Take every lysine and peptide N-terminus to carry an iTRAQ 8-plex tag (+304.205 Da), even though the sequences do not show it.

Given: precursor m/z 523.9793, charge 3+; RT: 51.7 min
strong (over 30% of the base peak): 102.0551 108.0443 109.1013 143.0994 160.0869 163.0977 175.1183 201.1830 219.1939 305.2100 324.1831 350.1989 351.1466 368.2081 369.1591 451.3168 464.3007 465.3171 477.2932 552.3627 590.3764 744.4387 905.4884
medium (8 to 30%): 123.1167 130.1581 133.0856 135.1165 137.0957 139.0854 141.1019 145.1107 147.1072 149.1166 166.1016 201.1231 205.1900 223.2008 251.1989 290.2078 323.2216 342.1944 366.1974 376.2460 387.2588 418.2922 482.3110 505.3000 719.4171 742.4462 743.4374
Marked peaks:
451.32,y1 +K
552.36,y2 +T
376.25,b1 +A
477.29,b2 +T
590.38,b3 +I
719.42,b4 +E
905.49,b6 +AD
102.06,imm. E
305.21,tag ion
Candidate sequences:
1. ATIEADITK	confident
Modifications: only the fixed ones; Elemental formula: C55[13C]14H120N16[15N]2O22; Monoisotopic mass: 1568.9235 Da; Precursor mass error: -4.7 ppm; Intensity explained: 24%; Bond coverage: 7 of 8; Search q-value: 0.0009; Precursor neutral mass: 1568.916 Da; Stretches of unproven order: A5-D6

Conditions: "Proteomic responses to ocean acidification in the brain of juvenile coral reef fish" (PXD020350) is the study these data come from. Sample origin: Acanthochromis polyacanthus. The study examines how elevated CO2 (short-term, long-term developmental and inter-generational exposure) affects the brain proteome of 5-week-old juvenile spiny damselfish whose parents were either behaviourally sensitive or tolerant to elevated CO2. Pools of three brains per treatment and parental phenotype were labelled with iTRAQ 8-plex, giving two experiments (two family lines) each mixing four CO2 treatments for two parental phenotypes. The sample: material: whole brain; time: juvenile, 5 weeks old; extract: protein, tryptic peptides, SCX fractionated; mixed channels: control and elevated CO2 (short-term, long-term, inter-generational) for sensitive and tolerant parental phenotypes. Digestion protease: trypsin. Data acquired on Q Exactive HF.